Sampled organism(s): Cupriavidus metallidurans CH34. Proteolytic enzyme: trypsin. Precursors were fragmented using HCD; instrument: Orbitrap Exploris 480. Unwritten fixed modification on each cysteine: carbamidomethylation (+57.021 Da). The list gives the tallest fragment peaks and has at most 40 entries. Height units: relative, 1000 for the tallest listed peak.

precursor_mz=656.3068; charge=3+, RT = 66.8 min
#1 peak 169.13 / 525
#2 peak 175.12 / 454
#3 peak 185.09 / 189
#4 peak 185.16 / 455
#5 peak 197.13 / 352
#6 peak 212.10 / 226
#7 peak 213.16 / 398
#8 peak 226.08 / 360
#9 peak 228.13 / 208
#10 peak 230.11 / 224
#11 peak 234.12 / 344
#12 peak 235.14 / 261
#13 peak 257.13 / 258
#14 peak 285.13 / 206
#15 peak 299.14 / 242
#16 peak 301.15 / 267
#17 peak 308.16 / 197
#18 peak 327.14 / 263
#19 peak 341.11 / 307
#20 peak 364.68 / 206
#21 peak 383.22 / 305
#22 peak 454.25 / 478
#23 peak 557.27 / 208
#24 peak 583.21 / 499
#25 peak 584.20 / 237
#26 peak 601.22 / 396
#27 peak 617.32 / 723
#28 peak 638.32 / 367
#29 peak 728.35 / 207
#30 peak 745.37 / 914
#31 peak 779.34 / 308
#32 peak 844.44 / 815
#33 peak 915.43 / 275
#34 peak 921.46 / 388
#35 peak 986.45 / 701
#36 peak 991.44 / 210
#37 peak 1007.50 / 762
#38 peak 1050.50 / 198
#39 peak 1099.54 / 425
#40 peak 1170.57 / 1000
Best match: QNDENPVYYVQYAHAR (near certain)
Modified residues: none; Chemical formula: C87H123N25O28; Monoisotopic mass: 1965.8969 Da; Share of listed intensity explained: 59%; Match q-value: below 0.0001; Source protein: Arginine--tRNA ligase (argS, Q1LS94); Position in protein: 460-475; Observed mass: 1965.899 Da; Order taken from the database: Q1-N5, P6-V7, H14-A15
Peak identities:
internal PV-28: 169.13
y1: 175.12
internal PV: 197.13
internal NP: 212.10
b2-17: 226.08
internal VQ: 228.13
b3-17: 341.11
y6-17(2+): 364.68
y3: 383.22
y4: 454.25
b5-18: 583.21
b5: 601.22
y5: 617.32
y6-17: 728.35
y6: 745.37
b7-18: 779.34
y7: 844.44
y8: 1007.50
y9: 1170.57